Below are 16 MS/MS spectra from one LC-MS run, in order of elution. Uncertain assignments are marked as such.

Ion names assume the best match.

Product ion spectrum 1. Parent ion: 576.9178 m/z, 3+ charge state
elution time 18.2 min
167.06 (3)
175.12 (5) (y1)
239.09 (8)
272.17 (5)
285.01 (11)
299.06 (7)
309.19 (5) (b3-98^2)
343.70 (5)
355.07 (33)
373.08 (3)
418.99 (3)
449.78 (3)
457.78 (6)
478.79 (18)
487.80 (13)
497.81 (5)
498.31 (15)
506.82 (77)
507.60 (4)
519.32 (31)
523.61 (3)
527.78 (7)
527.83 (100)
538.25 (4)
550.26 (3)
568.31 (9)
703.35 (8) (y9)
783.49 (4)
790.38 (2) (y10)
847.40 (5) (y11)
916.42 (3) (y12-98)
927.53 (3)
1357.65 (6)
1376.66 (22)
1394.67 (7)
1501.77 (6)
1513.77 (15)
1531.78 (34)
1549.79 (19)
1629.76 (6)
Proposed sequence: (tmtpro)-RSS(ph)S(ph)GSGGGGATGAR, 50%; (tmtpro)-RS(ph)SS(ph)GSGGGGATGAR, 35%
Protein match: CUE domain-containing protein 1 (Cuedc1, Q8R3V6)

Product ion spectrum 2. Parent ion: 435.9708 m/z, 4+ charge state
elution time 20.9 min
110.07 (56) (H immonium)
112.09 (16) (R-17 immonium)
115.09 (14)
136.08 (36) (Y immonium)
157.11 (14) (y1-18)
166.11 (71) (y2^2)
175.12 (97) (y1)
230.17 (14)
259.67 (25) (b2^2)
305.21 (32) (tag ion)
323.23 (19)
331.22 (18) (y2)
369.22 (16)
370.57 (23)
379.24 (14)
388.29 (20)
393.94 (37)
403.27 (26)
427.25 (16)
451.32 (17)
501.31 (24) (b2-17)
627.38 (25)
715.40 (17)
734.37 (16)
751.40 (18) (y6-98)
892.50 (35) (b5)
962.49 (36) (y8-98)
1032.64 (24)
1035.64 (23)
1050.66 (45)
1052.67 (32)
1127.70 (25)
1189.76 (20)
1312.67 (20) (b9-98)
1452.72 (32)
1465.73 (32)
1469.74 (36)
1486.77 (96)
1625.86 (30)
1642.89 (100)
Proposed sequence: (tmtpro)-GRYPNHS(ph)VDRR, 99%
Error: -0.0 ppm | Explained intensity: 39% | Backbone bonds with an ion: 4 of 10 | Protein match: Scaffold attachment factor B1 (Safb, D3YXK2) | Stretches of unproven order: G1-R2, Y3-N5, H6-D9

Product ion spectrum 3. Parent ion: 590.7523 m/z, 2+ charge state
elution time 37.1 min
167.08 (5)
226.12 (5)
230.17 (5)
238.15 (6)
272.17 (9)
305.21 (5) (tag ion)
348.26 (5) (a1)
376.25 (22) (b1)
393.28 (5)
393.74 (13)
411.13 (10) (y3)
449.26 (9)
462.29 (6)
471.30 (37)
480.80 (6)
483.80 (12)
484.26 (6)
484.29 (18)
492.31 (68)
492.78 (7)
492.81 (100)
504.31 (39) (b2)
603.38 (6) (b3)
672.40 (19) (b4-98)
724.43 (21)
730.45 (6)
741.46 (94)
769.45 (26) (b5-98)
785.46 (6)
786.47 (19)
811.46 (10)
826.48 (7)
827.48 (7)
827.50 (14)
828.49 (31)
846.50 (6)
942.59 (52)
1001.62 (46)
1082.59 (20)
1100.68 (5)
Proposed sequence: (tmtpro)-AQVS(ph)PQS(ph), 99%
Error: +0.1 ppm | Explained intensity: 17% | Backbone bonds with an ion: 4 of 6 | Protein match: Serine/arginine repetitive matrix protein 1 (Srrm1, Q52KI8) | Stretches of unproven order: P5-S7

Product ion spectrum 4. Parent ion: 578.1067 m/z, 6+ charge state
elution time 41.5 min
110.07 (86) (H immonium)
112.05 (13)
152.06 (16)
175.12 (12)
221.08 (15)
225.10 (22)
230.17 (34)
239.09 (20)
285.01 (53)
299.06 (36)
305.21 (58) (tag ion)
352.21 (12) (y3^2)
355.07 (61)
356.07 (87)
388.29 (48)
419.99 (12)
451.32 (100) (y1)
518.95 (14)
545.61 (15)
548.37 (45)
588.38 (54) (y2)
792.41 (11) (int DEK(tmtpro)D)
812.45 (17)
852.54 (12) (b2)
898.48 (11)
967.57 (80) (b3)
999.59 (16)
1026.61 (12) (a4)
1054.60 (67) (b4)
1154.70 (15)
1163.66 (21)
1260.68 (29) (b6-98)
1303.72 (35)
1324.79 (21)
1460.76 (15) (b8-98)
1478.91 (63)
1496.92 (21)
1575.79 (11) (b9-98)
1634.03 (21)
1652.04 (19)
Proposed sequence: (tmtpro)-K(tmtpro)DDSHS(ph)AEDS(ph)EDEK(tmtpro)DDHK(tmtpro), 98%
Error: -0.2 ppm | Explained intensity: 42% | Backbone bonds with an ion: 6 of 17 | Protein match: Nuclear ubiquitous casein and cyclin-dependent kinase substrate 1 (Nucks1, Q80XU3) | Stretches of unproven order: K1-D2, H5-D15

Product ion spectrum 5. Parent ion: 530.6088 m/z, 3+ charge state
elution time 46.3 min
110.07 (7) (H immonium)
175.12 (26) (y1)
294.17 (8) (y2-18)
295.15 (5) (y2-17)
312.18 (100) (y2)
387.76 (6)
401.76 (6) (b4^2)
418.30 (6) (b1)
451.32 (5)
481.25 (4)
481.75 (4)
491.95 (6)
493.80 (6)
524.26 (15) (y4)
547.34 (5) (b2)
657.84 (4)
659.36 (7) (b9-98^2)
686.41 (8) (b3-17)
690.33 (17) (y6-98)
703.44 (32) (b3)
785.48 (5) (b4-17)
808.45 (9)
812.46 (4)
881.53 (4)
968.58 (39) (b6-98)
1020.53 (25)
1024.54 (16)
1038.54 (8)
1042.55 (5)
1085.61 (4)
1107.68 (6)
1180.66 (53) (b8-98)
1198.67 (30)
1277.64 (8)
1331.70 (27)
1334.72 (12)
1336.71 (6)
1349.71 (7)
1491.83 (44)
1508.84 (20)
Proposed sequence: (tmtpro)-LERVPS(ph)PDHR, 99%
Error: -0.1 ppm | Explained intensity: 56% | Backbone bonds with an ion: 7 of 9 | Protein match: Pre-mRNA-splicing factor 38A (Prpf38a, Q4FK66) | Stretches of unproven order: P5-S6, P7-D8

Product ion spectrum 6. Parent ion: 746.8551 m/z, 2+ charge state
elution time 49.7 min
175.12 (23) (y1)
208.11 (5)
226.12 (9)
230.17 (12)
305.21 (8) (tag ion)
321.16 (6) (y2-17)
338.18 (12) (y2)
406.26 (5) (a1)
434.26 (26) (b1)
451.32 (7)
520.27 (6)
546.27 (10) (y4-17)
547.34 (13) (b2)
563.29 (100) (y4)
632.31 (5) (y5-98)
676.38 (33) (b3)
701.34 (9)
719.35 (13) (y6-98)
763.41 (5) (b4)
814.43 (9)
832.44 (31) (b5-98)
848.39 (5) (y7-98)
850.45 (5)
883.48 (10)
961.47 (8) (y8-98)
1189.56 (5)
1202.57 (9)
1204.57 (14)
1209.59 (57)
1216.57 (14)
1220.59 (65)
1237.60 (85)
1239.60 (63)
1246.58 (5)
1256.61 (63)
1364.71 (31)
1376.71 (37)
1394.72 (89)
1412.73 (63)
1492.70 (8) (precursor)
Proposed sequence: (tmtpro)-EIESS(ph)PQYR, 99%
Error: +1.7 ppm | Explained intensity: 32% | Backbone bonds with an ion: 7 of 8 | Protein match: Ataxin-2-like protein (Atxn2l, Q7TQH0) | Stretches of unproven order: P6-Q7

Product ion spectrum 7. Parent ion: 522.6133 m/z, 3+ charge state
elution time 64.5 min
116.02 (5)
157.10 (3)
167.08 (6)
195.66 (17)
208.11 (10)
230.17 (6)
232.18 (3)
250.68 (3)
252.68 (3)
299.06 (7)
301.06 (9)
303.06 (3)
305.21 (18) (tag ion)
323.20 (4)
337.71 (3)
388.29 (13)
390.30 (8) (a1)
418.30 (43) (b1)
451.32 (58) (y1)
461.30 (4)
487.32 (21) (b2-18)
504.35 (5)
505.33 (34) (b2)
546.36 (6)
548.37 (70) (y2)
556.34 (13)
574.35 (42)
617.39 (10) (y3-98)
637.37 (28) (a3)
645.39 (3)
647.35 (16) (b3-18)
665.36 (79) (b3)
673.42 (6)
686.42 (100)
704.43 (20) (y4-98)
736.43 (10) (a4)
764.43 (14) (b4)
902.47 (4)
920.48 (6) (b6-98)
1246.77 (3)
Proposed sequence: (tmtpro)-ISC(cam)VSS(ph)PK(tmtpro), 90%; (tmtpro)-ISC(cam)VS(ph)SPK(tmtpro), 10%
Error: -0.0 ppm | Explained intensity: 61% | Backbone bonds with an ion: 6 of 7 | Protein match: Pleckstrin homology domain-containing family H member 2 (Plekhh2, Q8C115) | Stretches of unproven order: S5-S6

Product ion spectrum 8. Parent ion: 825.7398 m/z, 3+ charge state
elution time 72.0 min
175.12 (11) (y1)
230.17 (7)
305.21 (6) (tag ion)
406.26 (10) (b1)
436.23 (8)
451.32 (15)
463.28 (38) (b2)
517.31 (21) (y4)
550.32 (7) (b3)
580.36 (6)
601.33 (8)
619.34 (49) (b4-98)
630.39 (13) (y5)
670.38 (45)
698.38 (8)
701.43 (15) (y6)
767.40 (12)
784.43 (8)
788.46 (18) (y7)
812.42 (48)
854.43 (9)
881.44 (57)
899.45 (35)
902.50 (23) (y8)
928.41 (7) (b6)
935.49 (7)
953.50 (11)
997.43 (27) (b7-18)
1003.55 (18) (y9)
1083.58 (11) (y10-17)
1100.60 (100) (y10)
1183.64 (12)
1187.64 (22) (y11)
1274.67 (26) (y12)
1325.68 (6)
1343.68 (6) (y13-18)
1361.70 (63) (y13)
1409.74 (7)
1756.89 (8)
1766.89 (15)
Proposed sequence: (tmtpro)-TGSS(ph)PNSVSSSPTNSAITQLR, 98%
Error: +0.0 ppm | Explained intensity: 60% | Backbone bonds with an ion: 15 of 20 | Protein match: Zinc finger E-box-binding homeobox 2 (Zeb2, Q9R0G7) | Stretches of unproven order: S4-N6, S7-V8, T18-L20

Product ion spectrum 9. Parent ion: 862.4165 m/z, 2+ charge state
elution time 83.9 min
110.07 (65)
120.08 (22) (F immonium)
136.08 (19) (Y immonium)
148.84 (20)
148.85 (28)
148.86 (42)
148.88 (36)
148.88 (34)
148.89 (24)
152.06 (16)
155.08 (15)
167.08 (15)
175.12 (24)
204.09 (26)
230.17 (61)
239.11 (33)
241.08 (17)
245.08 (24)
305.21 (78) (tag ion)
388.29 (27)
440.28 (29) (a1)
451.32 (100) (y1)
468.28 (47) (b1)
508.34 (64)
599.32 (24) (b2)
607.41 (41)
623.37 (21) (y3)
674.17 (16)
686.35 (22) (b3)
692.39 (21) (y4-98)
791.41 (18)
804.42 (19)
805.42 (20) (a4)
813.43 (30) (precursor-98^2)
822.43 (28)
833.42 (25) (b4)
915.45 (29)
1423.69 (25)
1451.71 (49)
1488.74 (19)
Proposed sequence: (tmtpro)-YMSFTS(ph)GDK(tmtpro), 95%
Error: -0.0 ppm | Explained intensity: 36% | Backbone bonds with an ion: 6 of 8 | Protein match: Serine/threonine-protein kinase PAK 3 (Pak3, Q61036) | Stretches of unproven order: T5-S6, G7-D8

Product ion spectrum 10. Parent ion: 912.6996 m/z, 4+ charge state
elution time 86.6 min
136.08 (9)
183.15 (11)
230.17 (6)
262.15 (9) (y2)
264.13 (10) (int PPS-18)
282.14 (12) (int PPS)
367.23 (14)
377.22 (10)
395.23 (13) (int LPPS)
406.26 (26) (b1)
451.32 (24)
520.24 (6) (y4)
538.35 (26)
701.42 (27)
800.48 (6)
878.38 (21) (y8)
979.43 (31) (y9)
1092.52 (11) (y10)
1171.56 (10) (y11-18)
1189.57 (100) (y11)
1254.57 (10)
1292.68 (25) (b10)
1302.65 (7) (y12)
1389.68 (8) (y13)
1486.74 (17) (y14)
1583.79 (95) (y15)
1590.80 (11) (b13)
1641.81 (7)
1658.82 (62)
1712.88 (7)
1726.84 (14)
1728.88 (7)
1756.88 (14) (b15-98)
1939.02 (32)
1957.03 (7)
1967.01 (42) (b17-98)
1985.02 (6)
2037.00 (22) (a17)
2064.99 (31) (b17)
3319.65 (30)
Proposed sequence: (tmtpro)-TPASSSETARPSNS(ph)PPLPPSLPLTGTAEEESR, 90%
Error: +0.1 ppm | Explained intensity: 62% | Backbone bonds with an ion: 13 of 31 | Protein match: Echinoderm microtubule-associated protein-like 4 (Eml4, Q3UMY5) | Stretches of unproven order: P2-R10, P11-N13, S14-L17, G25-E28, S31-R32

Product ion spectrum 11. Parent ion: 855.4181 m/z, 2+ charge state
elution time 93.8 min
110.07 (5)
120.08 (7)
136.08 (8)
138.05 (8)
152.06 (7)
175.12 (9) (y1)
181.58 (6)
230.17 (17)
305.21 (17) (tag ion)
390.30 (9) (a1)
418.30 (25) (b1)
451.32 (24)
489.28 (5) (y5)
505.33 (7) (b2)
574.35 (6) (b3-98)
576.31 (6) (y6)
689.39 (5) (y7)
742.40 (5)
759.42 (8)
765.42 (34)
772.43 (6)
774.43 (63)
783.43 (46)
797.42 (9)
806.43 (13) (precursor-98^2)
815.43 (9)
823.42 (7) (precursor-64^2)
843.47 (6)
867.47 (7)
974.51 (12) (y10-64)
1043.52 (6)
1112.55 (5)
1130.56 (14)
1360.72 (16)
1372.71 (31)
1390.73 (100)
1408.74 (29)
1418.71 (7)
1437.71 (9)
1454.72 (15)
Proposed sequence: (tmtpro)-LSS(ph)M(ox)AMISGLSGR, 55%; (tmtpro)-LSS(ph)MAM(ox)ISGLSGR, 45%
Protein match: Myosin light chain kinase, smooth muscle (Mylk, Q6PDN3)

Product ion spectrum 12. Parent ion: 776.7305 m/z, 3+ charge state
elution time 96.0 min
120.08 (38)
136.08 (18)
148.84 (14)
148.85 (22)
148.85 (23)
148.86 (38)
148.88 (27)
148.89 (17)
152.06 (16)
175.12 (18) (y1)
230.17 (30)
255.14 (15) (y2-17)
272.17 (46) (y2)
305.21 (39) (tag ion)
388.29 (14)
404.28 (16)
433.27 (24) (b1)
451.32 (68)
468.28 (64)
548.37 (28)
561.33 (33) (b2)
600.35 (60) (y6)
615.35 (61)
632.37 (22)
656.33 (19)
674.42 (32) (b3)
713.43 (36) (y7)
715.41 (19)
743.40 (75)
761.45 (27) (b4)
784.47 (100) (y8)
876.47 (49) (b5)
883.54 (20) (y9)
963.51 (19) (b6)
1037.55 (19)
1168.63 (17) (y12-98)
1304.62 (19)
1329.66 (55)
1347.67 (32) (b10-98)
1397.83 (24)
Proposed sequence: (tmtpro)-QQLSDSVS(ph)DTVALSAAVPR, 50%; (tmtpro)-QQLSDSVSDT(ph)VALSAAVPR, 50%
Protein match: Phosphofurin acidic cluster sorting protein 2 (Pacs2, Q3V3Q7)

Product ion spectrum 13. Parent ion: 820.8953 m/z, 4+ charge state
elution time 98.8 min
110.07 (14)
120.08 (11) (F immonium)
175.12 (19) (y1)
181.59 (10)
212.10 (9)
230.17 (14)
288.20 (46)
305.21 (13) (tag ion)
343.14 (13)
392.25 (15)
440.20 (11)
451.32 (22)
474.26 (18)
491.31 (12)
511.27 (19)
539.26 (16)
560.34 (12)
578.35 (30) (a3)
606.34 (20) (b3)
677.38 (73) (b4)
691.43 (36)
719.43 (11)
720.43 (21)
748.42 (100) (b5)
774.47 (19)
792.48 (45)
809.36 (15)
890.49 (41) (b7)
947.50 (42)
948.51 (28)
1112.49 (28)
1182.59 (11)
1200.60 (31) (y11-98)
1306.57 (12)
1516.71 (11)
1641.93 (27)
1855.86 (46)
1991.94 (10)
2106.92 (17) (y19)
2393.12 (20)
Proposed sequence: (tmtpro)-ETAAAAAGAVGPPGNWGAEPSS(ph)PAFEQLSR, 55%; (tmtpro)-ETAAAAAGAVGPPGNWGAEPS(ph)SPAFEQLSR, 15%; (tmtpro)-ETAAAAAGAVGPPGNWGAEPSSPAFEQLS(ph)R, 15%
Protein match: Histone-lysine N-methyltransferase 2D (Kmt2d, Q6PDK2)

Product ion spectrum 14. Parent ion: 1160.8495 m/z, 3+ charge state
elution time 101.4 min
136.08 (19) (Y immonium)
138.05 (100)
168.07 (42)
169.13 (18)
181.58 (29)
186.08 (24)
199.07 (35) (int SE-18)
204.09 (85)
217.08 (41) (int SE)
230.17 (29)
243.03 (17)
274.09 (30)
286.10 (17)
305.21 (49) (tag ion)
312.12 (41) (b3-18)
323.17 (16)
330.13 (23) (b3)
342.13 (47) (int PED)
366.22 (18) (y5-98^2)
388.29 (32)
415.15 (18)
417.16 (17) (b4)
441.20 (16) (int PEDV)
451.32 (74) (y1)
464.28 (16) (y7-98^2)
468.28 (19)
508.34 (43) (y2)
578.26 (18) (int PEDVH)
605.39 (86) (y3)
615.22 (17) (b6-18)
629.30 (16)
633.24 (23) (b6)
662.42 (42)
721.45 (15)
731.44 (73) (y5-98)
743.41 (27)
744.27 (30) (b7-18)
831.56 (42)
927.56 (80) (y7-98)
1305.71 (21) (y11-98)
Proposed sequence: (ac)-ASESDTEEFYDAPEDVHLGTGYPVGS(ph)PGK(tmtpro), 90%
Error: +0.3 ppm | Explained intensity: 56% | Backbone bonds with an ion: 6 of 28 | Protein match: WD repeat-containing protein 44 (Wdr44, Q6NVE8) | Stretches of unproven order: A1-E3, D5-T6, E7-S26

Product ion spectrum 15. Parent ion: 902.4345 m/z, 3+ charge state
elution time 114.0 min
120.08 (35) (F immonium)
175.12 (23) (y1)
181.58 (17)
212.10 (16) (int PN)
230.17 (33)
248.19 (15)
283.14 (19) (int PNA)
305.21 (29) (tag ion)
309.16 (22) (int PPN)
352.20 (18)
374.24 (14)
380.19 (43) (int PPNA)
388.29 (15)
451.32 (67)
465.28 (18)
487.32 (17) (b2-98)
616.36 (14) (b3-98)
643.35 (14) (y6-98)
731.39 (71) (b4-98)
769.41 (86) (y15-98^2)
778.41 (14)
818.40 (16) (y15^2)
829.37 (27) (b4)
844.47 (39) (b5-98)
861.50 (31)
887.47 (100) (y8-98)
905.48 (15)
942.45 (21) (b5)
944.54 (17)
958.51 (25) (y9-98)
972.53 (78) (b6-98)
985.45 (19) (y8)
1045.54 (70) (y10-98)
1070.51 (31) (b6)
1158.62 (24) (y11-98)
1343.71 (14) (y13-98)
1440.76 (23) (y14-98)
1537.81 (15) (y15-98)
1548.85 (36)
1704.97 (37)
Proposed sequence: (tmtpro)-S(ph)IEDLQPPNALSAPFTNS(ph)LAR, 65%; (tmtpro)-S(ph)IEDLQPPNALSAPFT(ph)NSLAR, 30%
Protein match: Formin-like protein 3 (Fmnl3, Q6ZPF4)

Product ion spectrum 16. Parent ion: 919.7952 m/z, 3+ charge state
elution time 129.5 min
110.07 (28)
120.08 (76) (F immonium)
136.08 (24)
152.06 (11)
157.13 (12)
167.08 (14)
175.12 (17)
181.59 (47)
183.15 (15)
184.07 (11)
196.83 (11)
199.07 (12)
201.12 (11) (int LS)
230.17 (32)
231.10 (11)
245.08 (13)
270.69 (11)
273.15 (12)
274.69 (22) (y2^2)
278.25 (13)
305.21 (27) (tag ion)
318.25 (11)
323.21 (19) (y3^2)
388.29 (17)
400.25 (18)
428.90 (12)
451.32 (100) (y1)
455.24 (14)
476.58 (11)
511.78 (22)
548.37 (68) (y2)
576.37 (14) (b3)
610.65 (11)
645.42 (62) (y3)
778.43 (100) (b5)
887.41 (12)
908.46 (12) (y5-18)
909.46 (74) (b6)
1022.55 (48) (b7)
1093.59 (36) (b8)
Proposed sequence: (tmtpro)-TGLSDMLALESDFFNS(ph)PPK(tmtpro), 85%
Error: +0.3 ppm | Explained intensity: 61% | Backbone bonds with an ion: 8 of 18 | Protein match: RNA polymerase I-specific transcription initiation factor RRN3 (Rrn3, B2RS91) | Stretches of unproven order: T1-L3, S4-D5, L9-S16

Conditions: The analysed material came from Mus musculus. enzyme=trypsin. Instrument for these spectra: Orbitrap Fusion Lumos.